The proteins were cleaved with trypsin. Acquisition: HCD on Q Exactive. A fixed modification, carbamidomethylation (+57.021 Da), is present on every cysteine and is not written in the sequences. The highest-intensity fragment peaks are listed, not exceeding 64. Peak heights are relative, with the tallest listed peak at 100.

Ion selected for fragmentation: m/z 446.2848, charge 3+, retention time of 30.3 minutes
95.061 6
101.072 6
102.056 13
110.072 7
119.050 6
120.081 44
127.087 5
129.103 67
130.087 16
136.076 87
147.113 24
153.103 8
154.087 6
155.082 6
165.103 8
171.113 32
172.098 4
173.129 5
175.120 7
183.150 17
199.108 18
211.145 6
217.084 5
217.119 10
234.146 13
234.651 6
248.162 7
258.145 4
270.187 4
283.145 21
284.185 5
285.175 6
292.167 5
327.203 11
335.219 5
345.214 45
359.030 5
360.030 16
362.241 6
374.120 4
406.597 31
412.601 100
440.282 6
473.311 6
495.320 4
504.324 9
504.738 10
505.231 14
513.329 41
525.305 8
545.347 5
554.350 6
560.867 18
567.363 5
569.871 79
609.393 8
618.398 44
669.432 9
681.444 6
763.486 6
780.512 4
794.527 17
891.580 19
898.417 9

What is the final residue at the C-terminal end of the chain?
Lysine, i.e. K.

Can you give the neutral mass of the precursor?
The value is 1335.833 Da, the product of (m/z − 1.00728) and 3.

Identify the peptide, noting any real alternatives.
TPLTRVPVKPTK
Reliability: very strong
Close rivals: none

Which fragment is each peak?
y1 = 147.113; y2 = 248.162; y3 = 345.214; y4 = 473.311; y6 = 669.432; y6(2+) = 335.219; y9(2+) = 513.329; y10(2+) = 569.871; y11(2+) = 618.398; y11(3+) = 412.601; b2 = 199.108; b5(2+) = 285.175; b10(2+) = 545.347; y1-18 = 129.103; y1-17 = 130.087; y3-18 = 327.203; y9-18(2+) = 504.324; y10-18(2+) = 560.867; y11-18(2+) = 609.393; a2 = 171.113; p-18(3+) = 440.282; int(PLTRV) = 567.363